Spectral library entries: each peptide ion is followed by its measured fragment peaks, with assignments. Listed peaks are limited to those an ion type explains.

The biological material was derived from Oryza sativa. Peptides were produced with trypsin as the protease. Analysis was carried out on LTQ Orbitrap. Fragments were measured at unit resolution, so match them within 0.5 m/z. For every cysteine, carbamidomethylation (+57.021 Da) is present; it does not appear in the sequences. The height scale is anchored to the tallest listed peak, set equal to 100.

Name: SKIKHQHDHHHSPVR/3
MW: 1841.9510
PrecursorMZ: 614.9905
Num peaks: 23
329.4 11 b3
366.8 21 y6++
426.5 13 y7-H2O++
435.4 61 y7++
457.5 13 b4
458.4 44 y4
488.1 15 b8++
543.5 53 y13+++
556.5 10 b9++
561.5 16 y9++
576.4 10 b5-H2O
595.5 100 y5
596.5 21 y5 iso1
693.8 79 y11++ or b11++
732.5 22 y6
758.1 60 y12++
805.6 28 y13-H2O++
814.5 29 y13++
826.1 13 b14-H2O++
835.2 28 b14++
869.6 15 y7
974.6 56 b8
975.5 20 b8 iso1
Estimated probability: 0.99